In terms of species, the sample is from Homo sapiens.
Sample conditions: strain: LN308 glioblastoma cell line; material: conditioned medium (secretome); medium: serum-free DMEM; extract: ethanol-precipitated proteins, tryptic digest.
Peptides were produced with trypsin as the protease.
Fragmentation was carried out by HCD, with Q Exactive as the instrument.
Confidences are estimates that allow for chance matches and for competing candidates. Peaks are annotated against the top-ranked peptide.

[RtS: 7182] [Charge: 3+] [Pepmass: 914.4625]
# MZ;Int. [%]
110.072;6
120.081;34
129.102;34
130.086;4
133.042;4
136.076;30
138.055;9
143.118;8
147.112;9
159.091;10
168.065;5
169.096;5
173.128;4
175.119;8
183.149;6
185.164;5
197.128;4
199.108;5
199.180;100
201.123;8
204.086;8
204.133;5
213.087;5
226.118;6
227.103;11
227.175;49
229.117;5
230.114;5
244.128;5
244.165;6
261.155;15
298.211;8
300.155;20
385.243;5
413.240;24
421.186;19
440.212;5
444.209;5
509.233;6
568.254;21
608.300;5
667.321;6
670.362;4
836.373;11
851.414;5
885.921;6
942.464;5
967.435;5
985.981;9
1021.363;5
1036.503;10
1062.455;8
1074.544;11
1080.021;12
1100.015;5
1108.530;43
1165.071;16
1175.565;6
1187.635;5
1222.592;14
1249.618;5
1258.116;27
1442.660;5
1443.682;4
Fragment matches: y1 +K = 147.112 | y2 +G = 204.133 | y3 +G = 261.155 | y4 +C[Carbamidomethyl] = 421.186 | y5 +F = 568.254 | y6 +V = 667.321 | y8 +NW = 967.435 | y12 = 1442.660 | y15²⁺ +TNL = 885.921 | y16²⁺ +I = 942.464 | y17²⁺ +S = 985.981 | y18²⁺ +T = 1036.503 | y19²⁺ +S = 1080.021 | y20²⁺ +G = 1108.530 | y21²⁺ +L = 1165.071 | y22²⁺ +D = 1222.592 | b2 +LI = 227.175 | b3 +A = 298.211 | b4 +D = 413.240 | y1-H2O = 129.102 | y1-NH3 = 130.086 | y3-NH3 = 244.128 | y7-NH3 = 836.373 | y20-NH3²⁺ = 1100.015 | a2 = 199.180 | a4 = 385.243 | SI-CO internal = 173.128 | SI internal = 201.123 | DL internal = 229.117 | IAD internal = 300.155 | imm F = 120.081 | imm C(cam) = 133.042 | imm W = 159.091
Candidate peptides:
#1 LIADLGSTSITNLGFRDNWVFC[Carbamidomethyl]GGK | 99%
Mods: carbamidomethylation on C22
Elemental formula: C122H189N33O37S
Theoretical neutral mass: 2740.3643 Da
Error: +0.5 ppm
Matched intensity: 70%
Bond coverage: 17 of 24
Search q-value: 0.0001
Source protein: Protein FAM3C (FAM3C, Q92520)
Taxon: Homo sapiens
Precursor neutral mass: 2740.366 Da